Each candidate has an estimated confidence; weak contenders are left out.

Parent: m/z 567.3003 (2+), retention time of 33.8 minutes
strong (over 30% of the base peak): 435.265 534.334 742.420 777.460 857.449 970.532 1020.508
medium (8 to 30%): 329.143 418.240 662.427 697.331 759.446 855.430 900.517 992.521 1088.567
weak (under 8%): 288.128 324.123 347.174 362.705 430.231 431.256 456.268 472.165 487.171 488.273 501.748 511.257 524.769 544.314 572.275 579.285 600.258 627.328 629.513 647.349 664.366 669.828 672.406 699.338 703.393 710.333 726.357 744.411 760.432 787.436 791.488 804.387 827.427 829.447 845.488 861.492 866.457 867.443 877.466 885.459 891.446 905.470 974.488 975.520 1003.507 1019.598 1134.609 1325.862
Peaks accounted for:
- y3 +RLF, 435.265
- y7, 857.449
- y8 +Y, 1020.508
- b4, 511.257
- b6 +ST, 699.338
- b7 +R, 855.430
- y3-NH3, 418.240
- y8-NH3, 1003.507
- y8-H2O^2+, 501.748
- a7, 827.427
Top hit: LYAYSTRLF
Probability correct: 0.95
Mods: none
Elemental formula: C55H80N12O14
Calculated mass: 1132.5917 Da
Precursor error: -5.0 ppm
Intensity explained: 31%
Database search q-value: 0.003
Protein match: Hemicentin-1 (HMCN1, Q96RW7)
Organism: Homo sapiens
Residues the ladder does not order: A3-Y4, S5-T6, L8-F9

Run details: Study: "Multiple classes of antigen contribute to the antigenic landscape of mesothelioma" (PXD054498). Organism(s): Homo sapiens. The sample: material: pleural effusion cells; clinical group: epithelioid malignant pleural mesothelioma; extract: HLA class I peptides (W6/32 immunoprecipitation). There was no protease digestion in this experiment. Which instrument? Bruker Daltonics timsTOF series.